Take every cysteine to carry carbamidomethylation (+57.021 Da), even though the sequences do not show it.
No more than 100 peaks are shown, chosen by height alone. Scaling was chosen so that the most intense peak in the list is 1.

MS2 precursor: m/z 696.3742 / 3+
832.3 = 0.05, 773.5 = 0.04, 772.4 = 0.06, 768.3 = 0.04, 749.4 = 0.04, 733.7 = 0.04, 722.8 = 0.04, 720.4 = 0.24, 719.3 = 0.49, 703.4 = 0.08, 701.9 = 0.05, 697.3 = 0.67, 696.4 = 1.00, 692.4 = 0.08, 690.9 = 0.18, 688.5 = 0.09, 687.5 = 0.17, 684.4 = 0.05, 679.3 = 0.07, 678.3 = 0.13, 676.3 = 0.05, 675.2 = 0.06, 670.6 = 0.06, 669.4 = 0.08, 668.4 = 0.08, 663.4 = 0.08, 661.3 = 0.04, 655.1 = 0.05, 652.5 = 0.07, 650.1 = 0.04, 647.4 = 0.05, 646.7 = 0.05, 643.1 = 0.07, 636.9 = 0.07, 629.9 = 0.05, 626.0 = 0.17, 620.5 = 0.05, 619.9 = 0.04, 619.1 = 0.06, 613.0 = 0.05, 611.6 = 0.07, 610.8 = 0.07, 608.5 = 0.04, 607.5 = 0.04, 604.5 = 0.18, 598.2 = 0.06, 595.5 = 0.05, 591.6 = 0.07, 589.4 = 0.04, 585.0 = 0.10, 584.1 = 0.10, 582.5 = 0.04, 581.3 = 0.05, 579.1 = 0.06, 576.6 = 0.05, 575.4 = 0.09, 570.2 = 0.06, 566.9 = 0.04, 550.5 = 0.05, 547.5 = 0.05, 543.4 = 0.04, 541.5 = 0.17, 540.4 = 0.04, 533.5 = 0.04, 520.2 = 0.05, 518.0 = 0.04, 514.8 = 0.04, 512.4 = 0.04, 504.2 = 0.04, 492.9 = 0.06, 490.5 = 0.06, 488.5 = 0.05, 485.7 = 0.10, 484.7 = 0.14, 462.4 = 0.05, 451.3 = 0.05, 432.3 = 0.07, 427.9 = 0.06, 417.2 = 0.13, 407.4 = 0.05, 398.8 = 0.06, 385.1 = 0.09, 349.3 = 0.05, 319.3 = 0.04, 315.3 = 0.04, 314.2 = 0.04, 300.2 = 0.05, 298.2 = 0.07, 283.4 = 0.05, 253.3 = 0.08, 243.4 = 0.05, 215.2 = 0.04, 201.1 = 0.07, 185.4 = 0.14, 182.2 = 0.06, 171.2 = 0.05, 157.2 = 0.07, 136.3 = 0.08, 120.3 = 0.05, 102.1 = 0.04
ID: AIEK(carb)LAVEALSSLDGDLSGR (prob. 90%)
Formula: C88H151N25O33 | Calculated mass: 2086.0906 Da | Precursor error: +4.9 ppm | Matched intensity: 18% | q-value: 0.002 | Order not fixed by the main ion series: A1-I2, K4-A6, V7-L10, S12-L13, S18-R20
Fragment assignments:
- 185.4: b(2)
- 314.2: b(3)
- 319.3: y(3)
- 432.3: y(4)
- 541.5: b(10)(2+)
- 547.5: y(5)
- 585.0: b(11)(2+)
- 604.5: y(6)
- 669.4: b(6)
- 719.3: y(7)
- 720.4: y(7)+i

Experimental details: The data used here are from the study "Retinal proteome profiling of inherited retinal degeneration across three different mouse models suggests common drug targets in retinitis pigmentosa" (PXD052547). The sample comes from Mus musculus. Recorded for this sample: material: retina; genotype: RhoP23H/WT heterozygous; health: retinitis pigmentosa model (autosomal dominant). The digest was prepared with trypsin. Measured on Orbitrap Fusion Lumos (HCD). Fragment tolerance: 0.5 m/z.